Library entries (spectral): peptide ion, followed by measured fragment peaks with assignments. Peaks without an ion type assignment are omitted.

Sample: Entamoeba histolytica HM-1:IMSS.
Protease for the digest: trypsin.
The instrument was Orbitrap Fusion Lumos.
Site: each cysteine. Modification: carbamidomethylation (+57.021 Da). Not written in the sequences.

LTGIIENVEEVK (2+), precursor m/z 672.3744
  [147.1130,33] <y1+>
  [187.1441,52] <a2+>
  [197.1287,25] <b2-H2O+>
  [215.1391,46] <b2+>
  [246.1815,14] <y2+>
  [254.1499,55] <b3-H2O+>
  [272.1603,34] <b3+>
  [357.2501,34] <a4+>
  [385.2445,13] <b4+>
  [504.2650,15] <y4+>
  [717.3796,25] <y6+>
  [846.4204,60] <y7+>
  [959.5043,100] <y8+>
  [1129.6100,60] <y10+>
  [1230.6608,14] <y11+>
Match confidence: 99%